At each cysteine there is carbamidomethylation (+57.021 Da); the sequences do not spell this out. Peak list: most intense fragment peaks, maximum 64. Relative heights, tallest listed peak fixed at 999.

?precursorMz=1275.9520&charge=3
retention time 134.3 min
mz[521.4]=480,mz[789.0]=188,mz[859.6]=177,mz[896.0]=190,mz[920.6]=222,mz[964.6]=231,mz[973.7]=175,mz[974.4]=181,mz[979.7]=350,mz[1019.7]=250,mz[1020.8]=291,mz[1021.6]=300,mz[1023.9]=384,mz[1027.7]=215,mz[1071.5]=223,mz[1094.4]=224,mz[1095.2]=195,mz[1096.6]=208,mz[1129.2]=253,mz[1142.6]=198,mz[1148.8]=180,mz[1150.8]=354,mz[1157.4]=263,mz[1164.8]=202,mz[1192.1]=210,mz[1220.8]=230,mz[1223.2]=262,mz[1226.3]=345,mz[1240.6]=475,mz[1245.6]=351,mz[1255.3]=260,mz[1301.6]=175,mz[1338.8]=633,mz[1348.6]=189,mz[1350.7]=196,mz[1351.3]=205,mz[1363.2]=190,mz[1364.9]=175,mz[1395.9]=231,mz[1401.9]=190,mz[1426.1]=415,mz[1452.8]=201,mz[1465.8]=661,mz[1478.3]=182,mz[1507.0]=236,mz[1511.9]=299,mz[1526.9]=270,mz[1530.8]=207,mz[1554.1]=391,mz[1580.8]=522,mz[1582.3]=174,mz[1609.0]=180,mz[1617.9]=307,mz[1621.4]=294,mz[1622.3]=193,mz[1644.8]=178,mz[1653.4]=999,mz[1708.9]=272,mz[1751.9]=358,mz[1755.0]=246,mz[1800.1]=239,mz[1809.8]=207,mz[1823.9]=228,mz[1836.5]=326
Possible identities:
* AAEESR[Label:13C(6)15N(4)]EQIEDAIQGADMVFVTSGMGGGTGTGAAPVVAK[Label:13C(6)15N(2)], probability 90%
Modified residues: a heavy SILAC label on R6 and a heavy SILAC label on K39; Chemical formula: C147[13C]12H259N39[15N]6O59S2; Calculated monoisotopic mass: 3824.8316 Da; Observed mass: 3824.834 Da; Order not shown by the fragments: A1-I9, E10-I13, G15-A16, M18-V19, F20-V21, T22-S23, G24-M25, T29-T31, P35-A38
Annotation: 521.4 y5; 979.7 y11; 1019.7 y12-NH3; 1027.7 b19++; 1150.8 y14; 1338.8 y16; 1395.9 b27++; 1401.9 y30++; 1452.8 b13; 1465.8 b29-H2O++; 1526.9 y18; 1554.1 b31++; 1580.8 b14; 1582.3 b32++; 1609.0 b33-H2O++ or y19-NH3; 1617.9 b33++; 1653.4 b34++; 1708.9 b16; 1755.0 y20-H2O; 1823.9 b17; 1836.5 b38++

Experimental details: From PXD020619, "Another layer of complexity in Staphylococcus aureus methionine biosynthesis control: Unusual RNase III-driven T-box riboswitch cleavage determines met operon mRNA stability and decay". The sample is from Staphylococcus aureus subsp. aureus str. Newman. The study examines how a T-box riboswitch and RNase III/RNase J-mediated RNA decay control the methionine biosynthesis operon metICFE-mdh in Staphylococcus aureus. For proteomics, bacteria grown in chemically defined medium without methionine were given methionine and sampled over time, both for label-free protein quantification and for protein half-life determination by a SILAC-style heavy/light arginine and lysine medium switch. The proteins underwent trypsin digestion. MS2 fragmentation method: CID. MS2 resolution: low (0.5 m/z tolerance).